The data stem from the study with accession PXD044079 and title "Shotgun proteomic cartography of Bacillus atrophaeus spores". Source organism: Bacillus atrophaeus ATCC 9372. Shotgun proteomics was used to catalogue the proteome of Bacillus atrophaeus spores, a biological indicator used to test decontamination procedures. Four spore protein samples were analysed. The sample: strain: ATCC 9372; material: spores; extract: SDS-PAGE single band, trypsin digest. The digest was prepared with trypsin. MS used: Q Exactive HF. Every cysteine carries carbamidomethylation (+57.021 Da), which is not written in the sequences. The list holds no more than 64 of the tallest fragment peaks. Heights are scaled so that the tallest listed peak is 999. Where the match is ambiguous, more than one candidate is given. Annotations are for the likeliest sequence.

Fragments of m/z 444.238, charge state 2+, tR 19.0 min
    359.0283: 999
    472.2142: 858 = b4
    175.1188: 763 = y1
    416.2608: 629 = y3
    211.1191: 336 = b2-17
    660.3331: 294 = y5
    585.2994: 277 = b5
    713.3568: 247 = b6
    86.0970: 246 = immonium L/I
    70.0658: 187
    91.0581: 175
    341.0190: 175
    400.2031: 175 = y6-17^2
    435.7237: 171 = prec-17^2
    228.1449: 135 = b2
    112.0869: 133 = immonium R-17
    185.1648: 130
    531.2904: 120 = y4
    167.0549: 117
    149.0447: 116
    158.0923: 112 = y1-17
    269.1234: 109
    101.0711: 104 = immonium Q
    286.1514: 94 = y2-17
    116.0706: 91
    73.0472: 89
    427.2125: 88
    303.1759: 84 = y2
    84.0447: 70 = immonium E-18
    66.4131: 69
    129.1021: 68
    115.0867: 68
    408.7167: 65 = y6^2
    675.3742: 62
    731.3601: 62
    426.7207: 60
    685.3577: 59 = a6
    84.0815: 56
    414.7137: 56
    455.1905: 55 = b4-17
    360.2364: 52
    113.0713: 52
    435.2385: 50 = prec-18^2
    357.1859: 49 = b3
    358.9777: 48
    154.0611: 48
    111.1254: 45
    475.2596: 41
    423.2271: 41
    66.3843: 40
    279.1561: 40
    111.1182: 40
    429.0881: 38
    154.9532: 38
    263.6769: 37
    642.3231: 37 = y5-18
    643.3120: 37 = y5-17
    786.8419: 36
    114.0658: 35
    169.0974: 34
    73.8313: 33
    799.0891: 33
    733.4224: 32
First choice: AREDIQR, almost certain, 99%
Modified residues: none
Molecular formula: C35H62N14O13
Bonds covered: 6 of 6
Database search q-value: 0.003
From protein: Elongation factor Tu (tuf, A0ABN3ZL50)
Position in protein: 285-291
Measured neutral mass: 886.461 Da
Termini: one end was not made by the enzyme
Stretches of unproven order: none